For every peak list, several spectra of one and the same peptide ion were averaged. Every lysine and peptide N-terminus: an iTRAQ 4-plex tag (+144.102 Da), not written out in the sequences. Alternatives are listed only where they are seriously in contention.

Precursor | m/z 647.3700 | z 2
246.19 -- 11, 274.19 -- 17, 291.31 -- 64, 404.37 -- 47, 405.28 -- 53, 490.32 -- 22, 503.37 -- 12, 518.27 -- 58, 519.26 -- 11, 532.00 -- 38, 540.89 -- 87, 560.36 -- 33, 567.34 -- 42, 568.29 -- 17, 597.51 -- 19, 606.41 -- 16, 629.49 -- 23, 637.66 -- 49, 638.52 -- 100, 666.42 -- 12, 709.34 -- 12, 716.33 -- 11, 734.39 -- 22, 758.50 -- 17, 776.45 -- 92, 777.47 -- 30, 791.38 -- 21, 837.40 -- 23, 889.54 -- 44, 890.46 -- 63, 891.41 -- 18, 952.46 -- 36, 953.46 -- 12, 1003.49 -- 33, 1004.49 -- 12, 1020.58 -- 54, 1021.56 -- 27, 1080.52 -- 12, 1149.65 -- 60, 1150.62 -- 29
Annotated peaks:
- 291.31: y1 +K
- 404.37: y2 +I
- 503.37: y3 +V
- 560.36: y4 +G
- 776.45: y6 +ES
- 889.54: y7 +I
- 1020.58: y8 +M
- 274.19: b1 +E
- 405.28: b2 +M
- 518.27: b3 +I
- 734.39: b5 +ES
- 791.38: b6 +G
- 890.46: b7 +V
- 1003.49: b8 +I
- 758.50: y6-H2O
- 716.33: b5-H2O
- 246.19: a1
- 490.32: a3
- 638.52: p-H2O++
- 519.26: b3 isotope
- 777.47: y6 isotope
- 891.41: b7 isotope
- 1004.49: b8 isotope
- 1021.56: y8 isotope
Top hit: EMIESGVIK
Confidence: confident
Runners-up: nothing close
PTMs: only the fixed ones; Molecular formula: C51[13C]6H100N12[15N]2O17S; Explained intensity: 64%; Bond coverage: 7 of 8

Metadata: Taxon: Arabidopsis thaliana. Fragmentation: CID. Fragment masses are of low resolution, good to about 0.5 m/z.